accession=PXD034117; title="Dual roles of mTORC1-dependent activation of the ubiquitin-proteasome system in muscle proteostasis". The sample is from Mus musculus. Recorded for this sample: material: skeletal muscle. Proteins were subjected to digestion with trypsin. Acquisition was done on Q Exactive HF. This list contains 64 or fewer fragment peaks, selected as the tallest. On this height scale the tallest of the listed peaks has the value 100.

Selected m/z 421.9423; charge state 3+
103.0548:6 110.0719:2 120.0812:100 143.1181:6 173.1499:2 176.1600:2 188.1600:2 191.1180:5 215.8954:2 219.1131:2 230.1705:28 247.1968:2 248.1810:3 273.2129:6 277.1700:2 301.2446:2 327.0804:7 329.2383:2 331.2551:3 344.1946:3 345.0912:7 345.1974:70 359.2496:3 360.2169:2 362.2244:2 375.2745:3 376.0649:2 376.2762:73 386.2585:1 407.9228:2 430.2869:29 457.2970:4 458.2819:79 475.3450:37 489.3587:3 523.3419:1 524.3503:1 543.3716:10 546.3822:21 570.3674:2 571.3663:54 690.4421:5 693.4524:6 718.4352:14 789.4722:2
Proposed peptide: [+229.1629]-DIIFAVK[+229.1629]
Posterior probability: 0.99
Modified residues: a TMT 6/10/11-plex tag on the N-terminus and a TMT 6/10/11-plex tag on K7
Molecular formula: C55[13C]8H104N10[15N]2O14
Precursor mass error: +3.7 ppm
Bond coverage: 6 of 6
Precursor neutral mass: 1262.805 Da
Annotated peaks: 120.0812 is imm(F); 191.1180 is internal-FA-CO; 219.1131 is internal-FA; 230.1705 is intact tag; 345.1974 is b1; 359.2496 is y1-NH3; 376.2762 is y1; 430.2869 is a2; 458.2819 is b2; 475.3450 is y2; 543.3716 is a3; 546.3822 is y3; 571.3663 is b3; 690.4421 is a4; 693.4524 is y4; 718.4352 is b4; 789.4722 is b5